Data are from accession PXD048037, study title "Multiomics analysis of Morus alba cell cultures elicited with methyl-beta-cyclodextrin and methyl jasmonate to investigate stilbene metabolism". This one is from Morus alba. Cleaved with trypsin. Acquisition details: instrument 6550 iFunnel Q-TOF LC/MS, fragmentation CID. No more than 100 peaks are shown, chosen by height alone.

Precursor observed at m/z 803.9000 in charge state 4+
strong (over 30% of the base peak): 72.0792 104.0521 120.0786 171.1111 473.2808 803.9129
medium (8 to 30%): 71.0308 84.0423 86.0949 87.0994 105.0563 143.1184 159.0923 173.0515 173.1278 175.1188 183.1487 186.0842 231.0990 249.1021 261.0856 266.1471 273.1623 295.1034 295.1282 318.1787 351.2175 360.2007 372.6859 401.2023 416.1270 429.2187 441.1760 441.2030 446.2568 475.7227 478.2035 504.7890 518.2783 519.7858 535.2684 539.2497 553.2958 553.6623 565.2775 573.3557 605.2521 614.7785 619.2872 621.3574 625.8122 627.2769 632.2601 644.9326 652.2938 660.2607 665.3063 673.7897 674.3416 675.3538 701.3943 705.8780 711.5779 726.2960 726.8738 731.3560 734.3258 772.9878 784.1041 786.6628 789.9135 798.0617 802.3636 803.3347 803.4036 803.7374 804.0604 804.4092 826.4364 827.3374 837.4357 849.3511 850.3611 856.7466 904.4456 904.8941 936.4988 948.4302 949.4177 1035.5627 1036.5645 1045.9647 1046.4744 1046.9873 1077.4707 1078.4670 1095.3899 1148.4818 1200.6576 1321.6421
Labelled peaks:
ion	m/z
immonium V	72.0792
immonium L/I	86.0949
immonium M	104.0521
immonium M isotope	105.0563
immonium F	120.0786
immonium W	159.0923
y1	175.1188
y3	360.2007
y4	473.2808
b9²⁺	518.2783
y11-NH3²⁺	614.7785
b5	627.2769
b11²⁺	675.3538
y6	701.3943
b7	837.4357
b8	936.4988
b9	1035.5627
b9 isotope	1036.5645
Peptide matches: {"LNDHFPLVVWQTGSGTQSNMNANEVIANR": "highly likely, 90%"}
Formula: C138H214N42O45S | Theoretical neutral mass: 3211.5469 Da | Mass error: +7.5 ppm | Bonds covered: 9 of 28 | Source protein: fumarate hydratase (L484_007482, W9RTY2) | Location: 116-144 | Measured neutral mass: 3211.571 Da